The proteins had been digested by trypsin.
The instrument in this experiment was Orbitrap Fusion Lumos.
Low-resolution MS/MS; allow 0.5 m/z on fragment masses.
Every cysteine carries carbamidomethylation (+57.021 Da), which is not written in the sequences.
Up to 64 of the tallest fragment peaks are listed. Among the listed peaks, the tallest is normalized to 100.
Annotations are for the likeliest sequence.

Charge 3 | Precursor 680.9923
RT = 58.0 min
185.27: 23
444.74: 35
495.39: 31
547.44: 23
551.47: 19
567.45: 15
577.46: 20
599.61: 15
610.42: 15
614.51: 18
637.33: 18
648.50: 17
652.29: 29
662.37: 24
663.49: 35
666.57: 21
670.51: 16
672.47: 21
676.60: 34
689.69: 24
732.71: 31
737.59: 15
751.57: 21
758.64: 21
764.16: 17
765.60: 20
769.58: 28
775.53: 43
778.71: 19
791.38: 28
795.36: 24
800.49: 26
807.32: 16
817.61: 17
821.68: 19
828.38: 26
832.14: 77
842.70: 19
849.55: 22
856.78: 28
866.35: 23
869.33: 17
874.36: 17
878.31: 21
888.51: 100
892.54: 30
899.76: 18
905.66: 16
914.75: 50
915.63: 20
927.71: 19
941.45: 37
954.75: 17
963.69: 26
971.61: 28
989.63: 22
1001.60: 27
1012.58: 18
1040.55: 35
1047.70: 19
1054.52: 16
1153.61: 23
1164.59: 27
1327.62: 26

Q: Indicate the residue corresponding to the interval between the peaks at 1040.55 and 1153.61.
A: Observed 113.06, residue mass 113.08, matched to leucine or isoleucine (L/I).

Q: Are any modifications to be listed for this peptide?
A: No reportable modification.

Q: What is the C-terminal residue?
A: Arginine (R)

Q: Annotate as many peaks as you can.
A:
185.27  a2
444.74  y7++
547.44  y4
577.46  b9++ or b5
610.42  y14+++
662.37  y5
732.71  y11++
791.38  y6
888.51  y7
914.75  y14++
971.61  y15++
1001.60  y8
1040.55  b8
1153.61  b9
1164.59  y9
1327.62  y10

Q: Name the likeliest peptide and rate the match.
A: VLGFCHYYLPEDQFPR - confident, 99%

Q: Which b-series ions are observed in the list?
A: b8 and b9.

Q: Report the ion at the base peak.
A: The peak at m/z 888.51 is y7: the last 7 residues (PEDQFPR), charge 1+.

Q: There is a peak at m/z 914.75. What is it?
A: m/z 914.75: y14++, the last 14 residues (GFCHYYLPEDQFPR), charge 2+.